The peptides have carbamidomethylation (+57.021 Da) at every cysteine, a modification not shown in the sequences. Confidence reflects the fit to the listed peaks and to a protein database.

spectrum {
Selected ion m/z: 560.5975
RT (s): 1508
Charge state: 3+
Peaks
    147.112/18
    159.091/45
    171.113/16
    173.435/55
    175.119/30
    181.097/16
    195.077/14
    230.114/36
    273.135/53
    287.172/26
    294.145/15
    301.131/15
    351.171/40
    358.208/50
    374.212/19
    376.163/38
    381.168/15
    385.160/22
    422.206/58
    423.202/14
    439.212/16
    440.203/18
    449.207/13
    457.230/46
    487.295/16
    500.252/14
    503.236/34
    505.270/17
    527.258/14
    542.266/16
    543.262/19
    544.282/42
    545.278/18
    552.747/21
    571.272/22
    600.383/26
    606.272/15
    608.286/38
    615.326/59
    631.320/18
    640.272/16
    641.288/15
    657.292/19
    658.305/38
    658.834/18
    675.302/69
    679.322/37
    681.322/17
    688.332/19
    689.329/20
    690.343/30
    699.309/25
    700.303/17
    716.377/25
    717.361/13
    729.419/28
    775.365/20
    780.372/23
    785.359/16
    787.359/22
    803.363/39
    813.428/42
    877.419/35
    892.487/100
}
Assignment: NWRW(diox)QPTAWAGM(ox)K [0.90]
PTMs: dioxidation on W4 and oxidation on M12 | Formula: C76H106N22O20S | Monoisotopic mass: 1678.7674 Da | Mass error: +1.9 ppm | Intensity explained: 51% | Bond coverage: 11 of 12 | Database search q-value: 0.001 | Protein: Major outer membrane protein (HMPREF0397_1003, D5RCR8) | Protein positions: 353-365 | Precursor neutral mass: 1678.771 Da | Order not shown by the fragments: N1-W2
Matched peaks: 675.302: b4, 615.326: y6-CH4SO, 422.206: y4, 273.135: a2, 358.208: y4-CH4SO, 457.230: b3, 159.091: immonium W, 813.428: y8-CH4SO, 351.171: y3, 803.363: b5, 608.286: y5, 679.322: y6, 877.419: y8, 503.236: y9++, 690.343: y11++, 287.172: y3-CH4SO, 716.377: y7-CH4SO, 780.372: y7, 775.365: a5, 657.292: b4-H2O, 147.112: y1, 440.203: b3-NH3, 681.322: y11-H2O++, 785.359: b5-H2O, 439.212: y8++, 301.131: b2, 294.145: y2, 527.258: PTAWA internal

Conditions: Sampled organism(s): Fusobacterium nucleatum subsp. nucleatum ATCC 23726. Sample conditions: strain: ATCC 23726. Protein digestion was performed with trypsin. Recorded with HCD fragmentation (instrument: Orbitrap Fusion).